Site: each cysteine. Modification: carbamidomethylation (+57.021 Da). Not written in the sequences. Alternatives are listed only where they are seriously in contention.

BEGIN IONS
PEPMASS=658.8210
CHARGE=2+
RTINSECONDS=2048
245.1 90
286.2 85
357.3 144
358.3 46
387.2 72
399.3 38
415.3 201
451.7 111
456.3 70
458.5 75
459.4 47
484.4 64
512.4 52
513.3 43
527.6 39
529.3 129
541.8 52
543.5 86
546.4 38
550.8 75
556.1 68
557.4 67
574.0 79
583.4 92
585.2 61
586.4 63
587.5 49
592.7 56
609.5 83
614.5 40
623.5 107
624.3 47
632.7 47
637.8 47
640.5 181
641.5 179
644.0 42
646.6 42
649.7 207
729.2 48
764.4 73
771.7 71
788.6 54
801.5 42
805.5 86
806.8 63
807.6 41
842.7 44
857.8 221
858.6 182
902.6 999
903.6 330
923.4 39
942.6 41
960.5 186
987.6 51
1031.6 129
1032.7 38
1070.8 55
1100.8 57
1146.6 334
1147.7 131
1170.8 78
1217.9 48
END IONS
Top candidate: VADEPFEGDPLK
Match confidence: high
Error: -1.6 ppm
Explained intensity: 54%
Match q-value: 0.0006
Source protein: Ferredoxin (fer, P50727)
Precursor neutral mass: 1315.627 Da
Peak annotations:
- b3, 286.2
- y3, 357.3
- y3 isotope, 358.3
- a4, 387.2
- b4, 415.3
- y8++, 451.7
- a5, 484.4
- y5, 529.3
- y10++, 574.0
- y11++, 609.5
- parent-H2O++, 649.7
- y7, 805.5
- y8, 902.6
- y8 isotope, 903.6
- b9-H2O, 942.6
- b9, 960.5
- y9, 1031.6
- y9 isotope, 1032.7
- y10, 1146.6
- y10 isotope, 1147.7
- b11, 1170.8

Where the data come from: Origin (species): Bacillus subtilis subsp. subtilis str. 168. Recorded for this sample: strain: 168 trp+; material: cells (intracellular proteins); extract: Lys-C digest; method: LTQ Orbitrap Elite, CID. Fragment ions were generated by CID. Fragment masses are of low resolution, good to about 0.5 m/z.